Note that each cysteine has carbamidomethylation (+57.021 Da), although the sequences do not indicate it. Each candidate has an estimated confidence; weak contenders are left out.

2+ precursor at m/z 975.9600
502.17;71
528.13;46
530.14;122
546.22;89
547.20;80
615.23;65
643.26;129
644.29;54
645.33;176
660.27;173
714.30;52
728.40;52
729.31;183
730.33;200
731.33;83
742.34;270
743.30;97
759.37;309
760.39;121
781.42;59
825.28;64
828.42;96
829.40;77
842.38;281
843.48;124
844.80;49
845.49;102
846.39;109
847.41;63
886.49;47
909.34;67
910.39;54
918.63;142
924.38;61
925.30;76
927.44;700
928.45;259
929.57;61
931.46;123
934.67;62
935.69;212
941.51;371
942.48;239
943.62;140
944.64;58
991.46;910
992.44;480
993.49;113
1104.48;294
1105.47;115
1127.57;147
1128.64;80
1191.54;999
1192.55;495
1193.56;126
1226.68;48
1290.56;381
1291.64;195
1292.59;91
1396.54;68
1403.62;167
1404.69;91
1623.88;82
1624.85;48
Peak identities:
991.46,y8
1104.48,y9 +I
1191.54,y10 +S
1290.56,y11 +V
1403.62,y12 +L
1623.88,y14 +GY
547.20,b5
660.27,b6 +L
759.37,b7 +V
846.39,b8 +S
729.31,y6-18
730.33,y6-17
530.14,b5-17
643.26,b6-17
742.34,b7-17
828.42,b8-18
941.51,b9-18
931.46,a9
644.29,b6-17 13C
743.30,b7-17 13C
760.39,b7 13C
847.41,b8 13C
992.44,y8 13C
1105.47,y9 13C
1192.55,y10 13C
1291.64,y11 13C
1404.69,y12 13C
1624.85,y14 13C
Putative peptide: N[Deamidated]PNGYLVSIPM[Oxidation]QELDDK selected as M+1 [low] / N[Deamidated]PN[Deamidated]GYLVSIPM[Oxidation]QELDDK [very low] / NPN[Deamidated]GYLVSIPM[Oxidation]Q[Deamidated]ELDDK [very low]

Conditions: Proteolysis: trypsin. Fragmentation: CID; instrument: LTQ Orbitrap Velos. Expect fragment mass errors of up to 0.5 m/z.